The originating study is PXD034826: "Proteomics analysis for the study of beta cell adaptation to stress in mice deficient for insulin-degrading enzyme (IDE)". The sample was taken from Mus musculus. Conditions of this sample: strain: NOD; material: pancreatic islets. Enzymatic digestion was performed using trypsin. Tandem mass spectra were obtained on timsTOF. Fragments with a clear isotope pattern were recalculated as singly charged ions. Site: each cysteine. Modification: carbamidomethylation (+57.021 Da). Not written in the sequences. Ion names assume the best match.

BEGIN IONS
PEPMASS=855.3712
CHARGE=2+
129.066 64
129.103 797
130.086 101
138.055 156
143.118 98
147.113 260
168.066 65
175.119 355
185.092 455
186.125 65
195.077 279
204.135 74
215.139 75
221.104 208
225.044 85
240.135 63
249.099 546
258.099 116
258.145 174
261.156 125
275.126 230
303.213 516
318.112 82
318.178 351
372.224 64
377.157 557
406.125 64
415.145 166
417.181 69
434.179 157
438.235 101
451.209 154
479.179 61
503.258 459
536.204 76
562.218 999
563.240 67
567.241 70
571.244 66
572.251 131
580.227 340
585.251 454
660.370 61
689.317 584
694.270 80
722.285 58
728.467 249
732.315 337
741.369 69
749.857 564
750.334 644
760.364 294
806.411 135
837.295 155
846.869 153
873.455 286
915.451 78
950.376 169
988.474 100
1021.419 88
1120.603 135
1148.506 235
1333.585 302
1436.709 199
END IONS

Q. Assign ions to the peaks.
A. 129.103 -> y1-H2O | 130.086 -> y1-NH3 | 147.113 -> y1 | 186.125 -> y2-H2O | 204.135 -> y2 | 221.104 -> a2 | 249.099 -> b2 | 261.156 -> y3 | 318.178 -> y4 | 377.157 -> b3 | 434.179 -> b4 | 503.258 -> y6 | 689.317 -> y8 | 760.364 -> y9 | 837.295 -> b7 | 950.376 -> b8 | 988.474 -> y11 | 1021.419 -> b9 | 1148.506 -> y12 | 1333.585 -> y14

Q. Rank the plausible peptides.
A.
1. [Gln->pyro-Glu]-QHQGQCDLAGEGQGGGK (prob. 99%)

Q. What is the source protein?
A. Elongation factor-like GTPase 1 (Efl1, Q8C0D5), residues 911 to 927.

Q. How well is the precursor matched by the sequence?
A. Calc. m/z 855.3684, error +3.2 ppm.

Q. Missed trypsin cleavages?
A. None.